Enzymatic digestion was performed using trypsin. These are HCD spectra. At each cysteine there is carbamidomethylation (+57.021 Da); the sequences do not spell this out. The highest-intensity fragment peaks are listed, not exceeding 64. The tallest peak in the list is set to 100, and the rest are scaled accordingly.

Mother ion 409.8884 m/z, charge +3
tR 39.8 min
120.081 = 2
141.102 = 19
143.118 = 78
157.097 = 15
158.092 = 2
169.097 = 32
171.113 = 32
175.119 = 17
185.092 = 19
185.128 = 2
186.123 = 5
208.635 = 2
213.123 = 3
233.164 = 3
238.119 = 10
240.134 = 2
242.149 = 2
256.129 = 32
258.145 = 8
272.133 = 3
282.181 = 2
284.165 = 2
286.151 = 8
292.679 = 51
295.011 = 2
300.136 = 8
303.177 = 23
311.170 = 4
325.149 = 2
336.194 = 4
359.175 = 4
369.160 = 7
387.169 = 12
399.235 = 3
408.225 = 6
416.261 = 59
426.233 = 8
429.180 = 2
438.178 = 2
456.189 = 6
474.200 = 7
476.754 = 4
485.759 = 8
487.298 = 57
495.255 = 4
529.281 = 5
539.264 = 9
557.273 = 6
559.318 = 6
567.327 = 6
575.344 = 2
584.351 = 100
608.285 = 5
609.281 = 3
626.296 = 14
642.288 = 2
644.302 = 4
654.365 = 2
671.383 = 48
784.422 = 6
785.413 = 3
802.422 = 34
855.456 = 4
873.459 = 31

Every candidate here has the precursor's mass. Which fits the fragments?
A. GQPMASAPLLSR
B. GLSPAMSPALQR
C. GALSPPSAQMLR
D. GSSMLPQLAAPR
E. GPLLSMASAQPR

GLSPAMSPALQR, candidate B.

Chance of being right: 99%
Peak labels: 141.102 is internal PA-CO; 143.118 is a2; 157.097 is internal SP-CO; 158.092 is y1-NH3; 169.097 is internal PA; 171.113 is b2; 175.119 is y1; 185.092 is internal SP; 185.128 is internal AL; 208.635 is y3^2+; 238.119 is internal SPA-H2O; 240.134 is b3-H2O; 242.149 is internal LQ; 256.129 is internal SPA; 258.145 is b3; 282.181 is internal PAL; 284.165 is y5-NH3^2+; 286.151 is y2-NH3; 292.679 is y5^2+; 300.136 is internal PAM; 303.177 is y2; 336.194 is y6^2+; 387.169 is internal SPAM; 399.235 is y3-NH3; 408.225 is b5-H2O; 416.261 is y3; 426.233 is b5; 476.754 is y9-H2O^2+; 485.759 is y9^2+; 487.298 is y4; 529.281 is y10^2+; 539.264 is b6-H2O; 557.273 is b6; 567.327 is y5-NH3; 584.351 is y5; 626.296 is b7-H2O; 644.302 is b7; 671.383 is y6; 802.422 is y7; 855.456 is y8-H2O; 873.459 is y8